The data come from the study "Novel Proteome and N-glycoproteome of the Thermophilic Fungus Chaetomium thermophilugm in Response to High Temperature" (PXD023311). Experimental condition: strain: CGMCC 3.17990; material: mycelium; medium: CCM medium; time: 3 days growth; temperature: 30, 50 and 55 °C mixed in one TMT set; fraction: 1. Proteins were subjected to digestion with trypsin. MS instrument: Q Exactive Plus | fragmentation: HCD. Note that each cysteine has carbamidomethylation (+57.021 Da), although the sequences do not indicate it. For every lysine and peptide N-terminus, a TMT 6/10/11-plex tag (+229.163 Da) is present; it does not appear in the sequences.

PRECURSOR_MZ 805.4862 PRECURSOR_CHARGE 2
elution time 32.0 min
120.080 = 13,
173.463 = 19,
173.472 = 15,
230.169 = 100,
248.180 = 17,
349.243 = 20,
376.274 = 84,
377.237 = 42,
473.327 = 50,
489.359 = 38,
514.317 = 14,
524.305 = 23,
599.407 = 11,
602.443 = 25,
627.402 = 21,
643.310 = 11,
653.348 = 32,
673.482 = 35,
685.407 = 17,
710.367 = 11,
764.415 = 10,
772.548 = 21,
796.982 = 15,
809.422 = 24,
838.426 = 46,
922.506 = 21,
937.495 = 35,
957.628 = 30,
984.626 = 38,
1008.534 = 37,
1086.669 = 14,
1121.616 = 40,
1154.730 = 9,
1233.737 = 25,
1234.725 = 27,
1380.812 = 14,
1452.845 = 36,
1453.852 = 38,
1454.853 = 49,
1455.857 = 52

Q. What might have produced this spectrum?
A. FFEGQVALLK (near certain)

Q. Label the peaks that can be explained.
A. immonium F = 120.080, tag ion = 230.169, a1 = 349.243, y1 = 376.274, b1 = 377.237, y2 = 489.359, b2 = 524.305, y3 = 602.443, b3 = 653.348, y4 = 673.482, b4 = 710.367, y5 = 772.548, b5 = 838.426, b6 = 937.495, y7 = 957.628, b7 = 1008.534, y8 = 1086.669, b8 = 1121.616, y9 = 1233.737

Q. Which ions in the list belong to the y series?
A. y1, y2, y3, y4, y5, y7, y8 and y9.

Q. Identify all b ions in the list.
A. b1, b2, b3, b4, b5, b6, b7 and b8.

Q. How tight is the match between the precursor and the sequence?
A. Computed m/z 805.4895, giving -4.1 ppm error.